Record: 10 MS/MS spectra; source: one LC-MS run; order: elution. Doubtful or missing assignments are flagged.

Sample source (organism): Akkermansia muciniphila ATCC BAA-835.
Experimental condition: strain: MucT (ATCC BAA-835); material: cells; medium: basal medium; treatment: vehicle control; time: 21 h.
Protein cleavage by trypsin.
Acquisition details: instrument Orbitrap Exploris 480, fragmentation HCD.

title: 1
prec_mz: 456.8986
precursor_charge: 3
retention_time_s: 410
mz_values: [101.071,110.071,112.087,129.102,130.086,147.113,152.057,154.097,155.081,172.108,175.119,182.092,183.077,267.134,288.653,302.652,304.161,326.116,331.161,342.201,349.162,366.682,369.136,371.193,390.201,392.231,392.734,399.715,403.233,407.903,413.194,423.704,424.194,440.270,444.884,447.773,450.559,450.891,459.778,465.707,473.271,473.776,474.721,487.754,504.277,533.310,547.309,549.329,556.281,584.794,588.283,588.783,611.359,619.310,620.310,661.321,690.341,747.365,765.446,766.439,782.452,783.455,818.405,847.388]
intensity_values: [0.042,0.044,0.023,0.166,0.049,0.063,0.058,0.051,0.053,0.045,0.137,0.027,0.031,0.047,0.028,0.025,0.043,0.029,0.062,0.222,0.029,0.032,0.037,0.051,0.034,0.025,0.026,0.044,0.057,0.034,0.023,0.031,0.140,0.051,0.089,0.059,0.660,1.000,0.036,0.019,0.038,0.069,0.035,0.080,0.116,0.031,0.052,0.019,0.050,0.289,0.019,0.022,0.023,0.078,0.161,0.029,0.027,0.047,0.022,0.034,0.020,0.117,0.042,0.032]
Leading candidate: QAGHRAGADTVER via the M+1 peak
Confidence in the match: 0.99
Alternative assignments: none
Calculated monoisotopic mass: 1366.6702 Da
Intensity explained: 69%
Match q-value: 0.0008
Source protein: Isoprenyl transferase (Amuc_1193, B2URD3)
Residues: 32-44
Taxon: Akkermansia muciniphila
Annotation: a1 101.071, immonium H 110.071, immonium R-17 112.087, a2 172.108, y1 175.119, b2-18 182.092, b2-17 183.077, b5-17^2+ 267.134, b6-17^2+ 302.652, y2 304.161, b7-17^2+ 331.161, b8-17^2+ 366.682, y10^3+ 371.193, y11^3+ 390.201, y3 403.233, b9-18^2+ 423.704, b9-17^2+ 424.194, parent-18^3+ 450.559, parent-17^3+ 450.891, b10-17^2+ 474.721, y9^2+ 487.754, y4 504.277, y10^2+ 556.281, y11^2+ 584.794, b12-18^2+ 588.283, b12-18^2+ 13C 588.783, y5 619.310, y12^2+ 620.310, b7-17 661.321, y6 690.341, y7 747.365, y8 818.405, b9-17 847.388

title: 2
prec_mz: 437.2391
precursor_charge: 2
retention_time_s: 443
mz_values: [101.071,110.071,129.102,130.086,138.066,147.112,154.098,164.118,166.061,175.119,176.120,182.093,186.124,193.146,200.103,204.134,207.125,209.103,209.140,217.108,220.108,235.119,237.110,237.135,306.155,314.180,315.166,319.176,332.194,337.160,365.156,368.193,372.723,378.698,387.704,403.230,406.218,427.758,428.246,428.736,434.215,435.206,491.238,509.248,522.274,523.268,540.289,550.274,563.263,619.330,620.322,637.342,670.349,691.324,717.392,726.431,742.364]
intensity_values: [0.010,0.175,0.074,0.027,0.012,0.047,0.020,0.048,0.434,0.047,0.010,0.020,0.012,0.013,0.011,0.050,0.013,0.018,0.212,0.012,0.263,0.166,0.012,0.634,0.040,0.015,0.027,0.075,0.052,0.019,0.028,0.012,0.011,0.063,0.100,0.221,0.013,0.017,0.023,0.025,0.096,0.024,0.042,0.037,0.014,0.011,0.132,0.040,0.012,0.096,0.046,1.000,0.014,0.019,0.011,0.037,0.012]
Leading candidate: VHPHAQGK
Confidence in the match: 0.99
Alternative assignments: none
Calculated monoisotopic mass: 872.4617 Da
Precursor error: +2.2 ppm
Intensity explained: 69%
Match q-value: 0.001
Source protein: Transcriptional regulator, MarR family with acetyltransferase activity (Amuc_0834, B2UQD2)
Residues: 246-253
Taxon: Akkermansia muciniphila
Annotation: immonium Q 101.071, immonium H 110.071, y1-18 129.102, y1-17 130.086, y1 147.112, y2-18 186.124, internal AQ 200.103, y2 204.134, internal HP-28 207.125, internal HA 209.103, a2 209.140, internal HP 235.119, b2 237.135, internal PHA 306.155, y3-18 314.180, y3-17 315.166, y6^2+ 319.176, y3 332.194, internal HAQ 337.160, y7^2+ 387.704, y4 403.230, internal PHAQ 434.215, internal PHAQG 491.238, y5 540.289, y6 637.342

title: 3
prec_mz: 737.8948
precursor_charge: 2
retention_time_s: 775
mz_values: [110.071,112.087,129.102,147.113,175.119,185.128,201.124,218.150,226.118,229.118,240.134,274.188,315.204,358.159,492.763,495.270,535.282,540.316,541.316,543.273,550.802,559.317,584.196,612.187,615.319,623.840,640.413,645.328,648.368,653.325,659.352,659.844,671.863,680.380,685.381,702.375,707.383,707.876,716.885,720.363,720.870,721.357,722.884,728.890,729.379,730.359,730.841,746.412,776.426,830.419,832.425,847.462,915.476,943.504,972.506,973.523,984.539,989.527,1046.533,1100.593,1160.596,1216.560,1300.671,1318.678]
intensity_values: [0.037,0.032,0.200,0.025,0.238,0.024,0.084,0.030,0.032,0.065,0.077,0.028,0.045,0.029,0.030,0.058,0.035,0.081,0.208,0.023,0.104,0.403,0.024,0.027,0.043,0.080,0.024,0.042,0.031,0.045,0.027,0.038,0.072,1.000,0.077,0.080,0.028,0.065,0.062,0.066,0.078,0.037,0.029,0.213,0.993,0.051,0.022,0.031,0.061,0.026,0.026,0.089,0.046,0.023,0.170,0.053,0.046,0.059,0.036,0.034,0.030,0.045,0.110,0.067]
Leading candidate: DLEKGSVC[Propionamide]LQRR
Confidence in the match: 0.70
Alternative assignments: none
Annotation: immonium R-17 112.087, y1 175.119, a2 201.124, b2 229.118, b3 358.159, y8^2+ 495.270, b5 543.273, y9-17^2+ 550.802, y9^2+ 559.317, y10-17^2+ 615.319, y10^2+ 623.840, y11-17^2+ 671.863, y11^2+ 680.380, parent-18^2+ 728.890, b7 729.379, y5 746.412, y7-17 915.476, y8-17 972.506, y8 989.527, y9-17 1100.593, b11 1300.671

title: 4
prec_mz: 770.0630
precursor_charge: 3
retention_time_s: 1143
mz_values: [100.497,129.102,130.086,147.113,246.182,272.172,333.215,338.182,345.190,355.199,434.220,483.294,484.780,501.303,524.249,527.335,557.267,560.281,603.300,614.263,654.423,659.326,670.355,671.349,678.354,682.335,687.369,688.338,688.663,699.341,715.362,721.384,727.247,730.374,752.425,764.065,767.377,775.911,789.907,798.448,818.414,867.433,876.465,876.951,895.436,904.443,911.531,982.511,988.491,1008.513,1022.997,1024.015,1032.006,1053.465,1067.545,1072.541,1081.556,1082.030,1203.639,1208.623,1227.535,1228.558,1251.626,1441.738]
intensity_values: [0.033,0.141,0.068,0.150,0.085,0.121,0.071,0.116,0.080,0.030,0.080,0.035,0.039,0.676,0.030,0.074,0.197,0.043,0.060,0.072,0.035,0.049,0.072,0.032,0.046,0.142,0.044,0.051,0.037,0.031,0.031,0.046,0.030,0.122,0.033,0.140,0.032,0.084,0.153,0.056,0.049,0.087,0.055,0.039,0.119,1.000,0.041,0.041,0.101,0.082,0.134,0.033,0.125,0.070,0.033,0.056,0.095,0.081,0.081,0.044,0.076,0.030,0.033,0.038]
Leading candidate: STRPDIKLGIC[Propionamide]GEHGGDPASVK
Confidence in the match: 0.70
Alternative assignments: none
Annotation: y1-18 129.102, y1-17 130.086, y1 147.113, y2 246.182, y3 333.215, b3 345.190, internal PASV 355.199, y9^2+ 434.220, y5-18 483.294, b9^2+ 484.780, y5 501.303, b5 557.267, b6 670.355, y14^2+ 699.341, b13^2+ 721.384, y8 730.374, parent-18^3+ 764.065, b14^2+ 789.907, b7 798.448, b15^2+ 818.414, y9 867.433, y17^2+ 876.465, b17-18^2+ 895.436, b17^2+ 904.443, b8 911.531, y19^2+ 982.511, b19^2+ 988.491, b20-18^2+ 1022.997, b20^2+ 1032.006, b21-18^2+ 1072.541, b21^2+ 1081.556, y12 1227.535, b13 1441.738

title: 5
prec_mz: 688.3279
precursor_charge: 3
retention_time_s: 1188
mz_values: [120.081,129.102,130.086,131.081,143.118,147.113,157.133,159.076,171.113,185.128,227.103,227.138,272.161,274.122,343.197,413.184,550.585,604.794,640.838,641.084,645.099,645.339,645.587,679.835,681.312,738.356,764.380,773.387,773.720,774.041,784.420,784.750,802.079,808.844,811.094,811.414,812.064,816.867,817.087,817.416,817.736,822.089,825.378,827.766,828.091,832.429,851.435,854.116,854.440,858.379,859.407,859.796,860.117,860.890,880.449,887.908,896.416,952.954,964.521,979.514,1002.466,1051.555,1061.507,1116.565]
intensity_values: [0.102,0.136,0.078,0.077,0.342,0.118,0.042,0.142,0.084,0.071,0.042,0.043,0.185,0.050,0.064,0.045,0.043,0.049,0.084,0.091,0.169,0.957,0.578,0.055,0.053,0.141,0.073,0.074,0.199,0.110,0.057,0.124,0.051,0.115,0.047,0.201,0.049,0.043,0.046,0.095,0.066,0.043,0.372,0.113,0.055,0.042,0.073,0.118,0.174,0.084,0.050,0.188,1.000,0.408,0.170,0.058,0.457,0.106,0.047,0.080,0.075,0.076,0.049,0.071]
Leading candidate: SALAAC[Propionamide]GAQCHVAKNNFMR
Confidence in the match: 0.90
Alternative assignments: none
Calculated monoisotopic mass: 2061.9659 Da
Precursor error: -2.0 ppm
Intensity explained: 28%
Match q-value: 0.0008
Source protein: Large ribosomal subunit protein uL10 (rplJ, B2UQY4)
Residues: 40-58
Taxon: Akkermansia muciniphila
Annotation: immonium F 120.081, a2 131.081, b2 159.076, b3 272.161, b4 343.197, y5 681.312, y13^2+ 738.356, y14-17^2+ 816.867, y14^2+ 825.378, y15^2+ 860.890, y7 880.449, y16-17^2+ 887.908, y16^2+ 896.416, y17^2+ 952.954, y8 979.514, y9 1116.565

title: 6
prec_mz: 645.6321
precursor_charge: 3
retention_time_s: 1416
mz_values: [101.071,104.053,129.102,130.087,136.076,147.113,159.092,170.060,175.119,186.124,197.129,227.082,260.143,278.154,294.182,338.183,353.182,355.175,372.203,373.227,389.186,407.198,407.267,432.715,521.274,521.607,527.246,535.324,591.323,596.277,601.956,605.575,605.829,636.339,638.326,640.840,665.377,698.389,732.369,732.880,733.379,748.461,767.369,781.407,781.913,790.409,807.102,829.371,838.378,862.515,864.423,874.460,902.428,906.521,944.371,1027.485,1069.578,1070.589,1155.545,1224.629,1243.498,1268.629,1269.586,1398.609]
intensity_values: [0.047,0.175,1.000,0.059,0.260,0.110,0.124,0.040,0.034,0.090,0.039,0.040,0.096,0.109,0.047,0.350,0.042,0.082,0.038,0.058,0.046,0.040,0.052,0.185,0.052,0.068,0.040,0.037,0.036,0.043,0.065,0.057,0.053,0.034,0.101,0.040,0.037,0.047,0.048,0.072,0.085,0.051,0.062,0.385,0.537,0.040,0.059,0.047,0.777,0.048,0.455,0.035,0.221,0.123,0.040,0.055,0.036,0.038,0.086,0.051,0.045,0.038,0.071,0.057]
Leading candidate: MKIYRPSDTC[Propionamide]FDEMK
Confidence in the match: 0.70
Alternative assignments: none
Annotation: immonium M 104.053, y1-18 129.102, y1-17 130.087, immonium Y 136.076, y1 147.113, b2 260.143, y2 278.154, b5-17^2+ 338.183, b3 373.227, y3-18 389.186, y3 407.198, y14^3+ 601.956, b13^2+ 829.371, y13^2+ 838.378, y14^2+ 902.428, y10 1243.498

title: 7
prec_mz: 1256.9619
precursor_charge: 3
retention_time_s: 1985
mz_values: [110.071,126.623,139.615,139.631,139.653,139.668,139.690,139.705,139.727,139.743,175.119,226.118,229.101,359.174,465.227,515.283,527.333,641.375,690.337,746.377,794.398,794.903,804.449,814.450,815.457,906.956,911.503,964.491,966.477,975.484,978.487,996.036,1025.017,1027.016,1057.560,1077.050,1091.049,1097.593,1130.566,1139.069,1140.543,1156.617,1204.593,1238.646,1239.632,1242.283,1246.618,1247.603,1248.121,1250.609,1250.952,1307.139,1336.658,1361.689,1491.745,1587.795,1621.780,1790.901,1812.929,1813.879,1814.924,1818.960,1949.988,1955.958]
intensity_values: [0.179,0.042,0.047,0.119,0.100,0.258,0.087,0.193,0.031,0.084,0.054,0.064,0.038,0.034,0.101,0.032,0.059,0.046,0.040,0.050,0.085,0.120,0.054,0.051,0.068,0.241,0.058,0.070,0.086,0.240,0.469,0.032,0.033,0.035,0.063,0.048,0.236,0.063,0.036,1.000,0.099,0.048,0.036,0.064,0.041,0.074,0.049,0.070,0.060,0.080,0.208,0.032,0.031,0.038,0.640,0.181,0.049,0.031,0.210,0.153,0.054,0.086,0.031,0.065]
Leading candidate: ARILQASTSEVYGDPMVHPQPETYWGNVNPVGVR via the M+1 peak
Confidence in the match: 0.90
Alternative assignments: none
Calculated monoisotopic mass: 3766.8526 Da
Intensity explained: 68%
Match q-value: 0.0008
Source protein: UDP-glucuronate decarboxylase (Amuc_1726, B2UMI8)
Residues: 109-142
Taxon: Akkermansia muciniphila
Annotation: immonium H 110.071, y1 175.119, internal PQ 226.118, internal PM 229.101, internal PMVH 465.227, y5 527.333, y6 641.375, internal PMVHPQ 690.337, b14^2+ 746.377, y14^2+ 794.398, b15^2+ 794.903, y16^2+ 906.956, y9 911.503, y17-18^2+ 966.477, y17^2+ 975.484, b18^2+ 978.487, y18^2+ 1025.017, b19^2+ 1027.016, b10 1057.560, b20^2+ 1091.049, y10 1097.593, b21-18^2+ 1130.566, y20^2+ 1139.069, b11 1156.617, parent-18^3+ 1250.609, parent-17^3+ 1250.952, y12 1361.689, b14 1491.745, y14 1587.795, y16 1812.929, y17 1949.988, b18 1955.958

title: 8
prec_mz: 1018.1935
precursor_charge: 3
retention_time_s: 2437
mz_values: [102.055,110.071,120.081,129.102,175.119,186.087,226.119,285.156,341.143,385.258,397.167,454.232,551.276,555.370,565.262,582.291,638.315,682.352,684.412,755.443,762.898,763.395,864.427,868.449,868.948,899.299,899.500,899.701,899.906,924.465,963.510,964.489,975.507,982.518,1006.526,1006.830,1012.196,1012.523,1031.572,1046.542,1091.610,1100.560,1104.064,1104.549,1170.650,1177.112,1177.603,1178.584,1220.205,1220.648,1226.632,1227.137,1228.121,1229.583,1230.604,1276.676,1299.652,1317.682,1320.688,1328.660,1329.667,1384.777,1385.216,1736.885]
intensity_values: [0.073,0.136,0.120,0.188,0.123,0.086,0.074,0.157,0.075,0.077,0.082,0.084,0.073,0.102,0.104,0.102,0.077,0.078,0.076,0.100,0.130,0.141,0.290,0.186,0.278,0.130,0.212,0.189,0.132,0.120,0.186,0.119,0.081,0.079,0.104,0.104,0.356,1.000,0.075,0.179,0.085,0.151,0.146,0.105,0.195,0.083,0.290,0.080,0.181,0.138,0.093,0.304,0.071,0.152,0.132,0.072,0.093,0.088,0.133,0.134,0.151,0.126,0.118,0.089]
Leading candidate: QGVESVVFDKVQ[Deamidated]PNPVVEHVMEASSLAR
Confidence in the match: 0.70
Alternative assignments: QGVESVVFDKVQPN[Deamidated]PVVEHVMEASSLAR, probability 0.25
The fragments leave the site open.
Source protein: Iron-containing alcohol dehydrogenase (Amuc_1911, B2UNK9)
Residues: 58-85
Taxon: Akkermansia muciniphila
Annotation under the best match: immonium E 102.055, immonium H 110.071, immonium F 120.081, y1 175.119, b2 186.087, b3 285.156, b4-17 397.167, b6-18 582.291, b7-17 682.352, y14^2+ 762.898, y14^2+ 13C 763.395, y8 864.427, y16^2+ 868.449, y16^2+ 13C 868.948, y17-17^2+ 924.465, y9 963.510, y27^3+ 975.507, y18^2+ 982.518, parent-18^3+ 1012.196, parent-17^3+ 1012.523, y19^2+ 1046.542, y10 1100.560, y20^2+ 1104.064, y21^2+ 1177.603, y22^2+ 1227.137, y11 1229.583, y23^2+ 1276.676, b12-18 1299.652, b12 1317.682, y12 1328.660, y12 13C 1329.667

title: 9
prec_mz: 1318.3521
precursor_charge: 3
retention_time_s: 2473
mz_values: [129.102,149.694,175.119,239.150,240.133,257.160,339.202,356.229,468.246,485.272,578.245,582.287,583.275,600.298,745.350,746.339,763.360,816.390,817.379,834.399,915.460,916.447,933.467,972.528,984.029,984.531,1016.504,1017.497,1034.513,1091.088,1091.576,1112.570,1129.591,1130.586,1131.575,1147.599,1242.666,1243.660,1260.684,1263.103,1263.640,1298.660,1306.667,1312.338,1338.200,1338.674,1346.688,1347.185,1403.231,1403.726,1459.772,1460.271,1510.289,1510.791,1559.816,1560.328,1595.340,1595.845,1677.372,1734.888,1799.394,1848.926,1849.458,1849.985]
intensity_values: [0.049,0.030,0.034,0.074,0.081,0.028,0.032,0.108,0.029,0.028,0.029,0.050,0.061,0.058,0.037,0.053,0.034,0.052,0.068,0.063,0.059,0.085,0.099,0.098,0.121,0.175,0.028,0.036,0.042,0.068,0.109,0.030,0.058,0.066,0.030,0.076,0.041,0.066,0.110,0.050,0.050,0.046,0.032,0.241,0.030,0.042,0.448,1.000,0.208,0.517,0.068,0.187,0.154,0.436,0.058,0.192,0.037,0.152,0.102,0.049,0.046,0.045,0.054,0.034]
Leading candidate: QKVEDYAVTILPAGGN[Deamidated]DVDLYQRTFSVPPGFQSALR
Confidence in the match: 0.40
Alternative assignments: QKVEDYAVTILPAGGNDVDLYQRTFSVPPGFQSALR via the M+1 peak, probability 0.15; QKVEDYAVTILPAGGNDVDLYQ[Deamidated]RTFSVPPGFQSALR, probability 0.15
Annotation under the best match: y1 175.119, b2-18 239.150, b2-17 240.133, b2 257.160, b3-17 339.202, b3 356.229, b4-17 468.246, b4 485.272, b5-18 582.287, b5-17 583.275, b5 600.298, b6-18 745.350, b6-17 746.339, b6 763.360, b7-18 816.390, b7-17 817.379, b7 834.399, b8-18 915.460, b8-17 916.447, b8 933.467, y9 972.528, y17^2+ 984.029, y17^2+ 13C 984.531, b9-18 1016.504, b9-17 1017.497, b9 1034.513, y19^2+ 1091.088, b10-18 1129.591, b10-17 1130.586, b10 1147.599, b11-18 1242.666, b11-17 1243.660, b11 1260.684, y23^2+ 1263.103, y24^2+ 1298.660, parent-18^3+ 1312.338, y25-17^2+ 1338.674, y25^2+ 1347.185, y26^2+ 1403.726, y27^2+ 1460.271, y28^2+ 1510.791, y29^2+ 1560.328, y30^2+ 1595.845, y31^2+ 1677.372, y32^2+ 1734.888, y33^2+ 1799.394, y34^2+ 1848.926

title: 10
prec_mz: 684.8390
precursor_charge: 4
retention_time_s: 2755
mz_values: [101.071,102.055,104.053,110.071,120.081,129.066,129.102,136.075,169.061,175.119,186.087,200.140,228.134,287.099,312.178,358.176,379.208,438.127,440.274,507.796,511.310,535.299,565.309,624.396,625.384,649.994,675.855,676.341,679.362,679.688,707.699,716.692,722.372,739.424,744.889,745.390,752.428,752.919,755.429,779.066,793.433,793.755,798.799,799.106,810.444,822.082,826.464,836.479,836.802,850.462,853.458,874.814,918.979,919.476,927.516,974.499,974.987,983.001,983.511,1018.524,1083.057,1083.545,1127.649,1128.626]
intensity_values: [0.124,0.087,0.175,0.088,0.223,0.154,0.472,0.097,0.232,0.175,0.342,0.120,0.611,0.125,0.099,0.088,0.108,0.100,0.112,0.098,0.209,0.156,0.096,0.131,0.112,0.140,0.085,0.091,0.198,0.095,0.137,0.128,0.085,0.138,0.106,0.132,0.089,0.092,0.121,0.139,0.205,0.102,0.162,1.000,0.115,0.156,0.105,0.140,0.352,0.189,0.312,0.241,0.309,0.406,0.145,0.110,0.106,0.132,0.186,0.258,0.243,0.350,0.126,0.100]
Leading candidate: GQGDNVEAQMSDFTKSLTAMLAKHR via the M+1 peak
Confidence in the match: 0.95
Alternative assignments: none
Calculated monoisotopic mass: 2734.3167 Da
Intensity explained: 42%
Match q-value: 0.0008
Source protein: beta-N-acetylhexosaminidase (Amuc_1032, B2UQX3)
Residues: 299-323
Taxon: Akkermansia muciniphila
Annotation: immonium Q 101.071, immonium E 102.055, immonium M 104.053, immonium H 110.071, immonium F 120.081, b2-17 169.061, y1 175.119, b2 186.087, internal GDN 287.099, y2 312.178, y3 440.274, y4 511.310, y5 624.396, y18^3+ 679.362, y19^3+ 722.372, y13^2+ 752.428, y6 755.429, y7 826.464, y15^2+ 853.458, y16^2+ 918.979, y16^2+ 13C 919.476, y8 927.516, y17-17^2+ 974.499, y17^2+ 983.001, y17^2+ 13C 983.511, y18^2+ 1018.524, y19^2+ 1083.057, y10 1127.649